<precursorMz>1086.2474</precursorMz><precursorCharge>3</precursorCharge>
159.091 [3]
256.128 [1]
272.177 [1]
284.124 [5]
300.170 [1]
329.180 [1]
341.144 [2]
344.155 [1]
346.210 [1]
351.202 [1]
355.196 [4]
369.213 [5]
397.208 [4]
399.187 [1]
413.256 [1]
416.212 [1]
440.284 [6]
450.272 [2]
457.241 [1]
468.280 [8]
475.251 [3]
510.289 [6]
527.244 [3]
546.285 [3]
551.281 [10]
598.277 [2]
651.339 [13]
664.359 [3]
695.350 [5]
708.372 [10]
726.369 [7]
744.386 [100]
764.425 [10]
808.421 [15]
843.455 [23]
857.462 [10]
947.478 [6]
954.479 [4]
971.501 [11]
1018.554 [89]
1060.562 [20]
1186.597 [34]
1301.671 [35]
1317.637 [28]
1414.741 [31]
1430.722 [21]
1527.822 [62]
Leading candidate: LPSAVPGGEPIPEGLLWLLMTNQVPTAEQAK (confidence 0.98)
Mods: none; Theoretical neutral mass: 3255.7213 Da; Share of listed intensity explained: 87%; Cleavages seen: 16 of 30; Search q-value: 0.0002
Fragment ions:
159.091  immonium W
256.128  internal PSA
272.177  internal LW-CO
284.124  internal GEP
300.170  internal LW
329.180  y3-NH3
341.144  internal PGGE
344.155  internal TNQ
346.210  y3
351.202  b4-H2O
355.196  internal PSAV
369.213  b4
397.208  internal GEPI
399.187  internal PTAE
413.256  internal LLW
440.284  a5
450.272  b5-H2O
457.241  y4-H2O
468.280  b5
475.251  y4
510.289  internal PEGLL
527.244  internal PTAEQ
546.285  y5
551.281  internal PGGEPI
598.277  internal PTAEQA
726.369  y7-H2O
744.386  y7
808.421  b9
843.455  y8
954.479  y9-NH3
971.501  y9
1018.554  b11
1186.597  y11
1301.671  b14
1317.637  y12
1414.741  b15
1430.722  y13
1527.822  b16

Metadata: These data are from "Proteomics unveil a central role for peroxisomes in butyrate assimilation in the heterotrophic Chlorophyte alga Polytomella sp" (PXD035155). Source organism: Polytomella sp. SAG 198.80. Sample conditions: strain: SAG 198.80; material: cells; medium: HAP medium with acetate (1 gC/L); time: exponential growth phase. enzyme=trypsin. Instrument for these spectra: Q Exactive HF.